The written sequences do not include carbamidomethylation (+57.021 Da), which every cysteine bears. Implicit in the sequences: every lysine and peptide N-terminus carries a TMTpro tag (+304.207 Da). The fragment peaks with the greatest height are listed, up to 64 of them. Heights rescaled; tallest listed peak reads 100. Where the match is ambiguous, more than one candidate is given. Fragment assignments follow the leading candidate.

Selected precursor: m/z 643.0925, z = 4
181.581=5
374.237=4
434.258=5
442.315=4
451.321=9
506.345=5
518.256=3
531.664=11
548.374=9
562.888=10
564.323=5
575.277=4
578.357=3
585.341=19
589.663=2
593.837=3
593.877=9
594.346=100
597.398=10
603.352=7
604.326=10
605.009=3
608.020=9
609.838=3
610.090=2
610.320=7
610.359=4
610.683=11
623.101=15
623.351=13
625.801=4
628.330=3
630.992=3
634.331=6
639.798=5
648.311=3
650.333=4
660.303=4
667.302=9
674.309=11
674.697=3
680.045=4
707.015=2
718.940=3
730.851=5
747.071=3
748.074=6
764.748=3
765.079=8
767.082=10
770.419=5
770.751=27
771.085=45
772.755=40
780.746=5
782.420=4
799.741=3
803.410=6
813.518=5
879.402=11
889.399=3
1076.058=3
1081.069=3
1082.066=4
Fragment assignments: 451.321 y1 +K; 442.315 y2++ +K; 506.345 y3++ +Q; 562.888 y4++ +I; 564.323 y8+++; 434.258 b1 +E; 650.333 b3 +SE; 879.402 b5 +ND; 518.256 b6++ +R; 575.277 b7++ +N; 639.798 b8++ +E; 707.015 b12+++; 597.398 y5-H3PO4++; 718.940 y7-H3PO4++; 674.309 b9-H3PO4++; 730.851 b10-H3PO4++
Leading candidate: ESENDRNES[Phospho]IQKK - high
Precursor error: +1.7 ppm
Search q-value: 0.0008
From protein: Metacaspase-2 (MCA2, Q8IL84)
Position in protein: 50-62
Taxon: Plasmodium falciparum
Measured neutral mass: 2568.341 Da
Order not fixed by the main ion series: S2-E3, N4-D5

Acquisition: The sample was sourced from Plasmodium falciparum 3D7. Recorded for this sample: strain: 3D7; material: schizonts; treatment: compound 2 for 2 h then washout for 15 min; extract: phosphopeptides (SMOAC TiO2 and Fe-NTA), high pH reversed-phase fraction; tmt mix: PKG-GFP control, pkg T695A and pkg T695E lines (rapamycin treated), 3 biological x 2 technical replicates; fraction: 4. Protease: trypsin. Fragment spectra were generated by CID and measured on Orbitrap Eclipse.